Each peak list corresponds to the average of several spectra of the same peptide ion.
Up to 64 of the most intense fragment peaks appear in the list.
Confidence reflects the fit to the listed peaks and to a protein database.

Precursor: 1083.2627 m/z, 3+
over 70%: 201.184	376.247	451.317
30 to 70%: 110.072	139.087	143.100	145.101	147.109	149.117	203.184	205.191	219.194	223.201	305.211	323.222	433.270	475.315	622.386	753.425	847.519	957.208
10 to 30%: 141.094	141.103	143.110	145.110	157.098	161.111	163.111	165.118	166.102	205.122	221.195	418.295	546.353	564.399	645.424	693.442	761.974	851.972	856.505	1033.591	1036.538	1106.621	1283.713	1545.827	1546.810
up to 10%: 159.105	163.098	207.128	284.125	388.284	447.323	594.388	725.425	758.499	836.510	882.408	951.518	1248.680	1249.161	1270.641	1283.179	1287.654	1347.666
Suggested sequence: [+304.2054]-AVFMPGEPHK[+304.2054]PGC[+57.0215]VVGEPGEIK[+304.2054]
Confidence: 99%
Mods: an iTRAQ 8-plex tag on the N-terminus, an iTRAQ 8-plex tag on K10, carbamidomethylation on C13 and an iTRAQ 8-plex tag on K22
Chemical formula: C125[13C]21H235N36[15N]3O39S2
Intensity explained: 36%
Cleavages seen: 12 of 21
Taxon: Escherichia coli
Order taken from the database: P5-E7, P8-H9, P11-V15, G16-E17, P18-G19
Identified fragments: 451.317 y(1), 564.399 y(2), 693.442 y(3), 847.519 y(5), 1033.591 y(7), 1545.827 y(12), 1106.621 y(15)^2, 376.247 b(1), 475.315 b(2), 622.386 b(3), 753.425 b(4), 1036.538 b(7), 1270.641 b(9), 851.972 b(10)^2, 447.323 a(2), 594.388 a(3), 725.425 a(4), 284.125 int. PGE, 110.072 immonium H, 305.211 cleaved tag, 1546.810 y(12) 13C

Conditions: The sample originates from Escherichia coli. The data were collected using HCD fragmentation.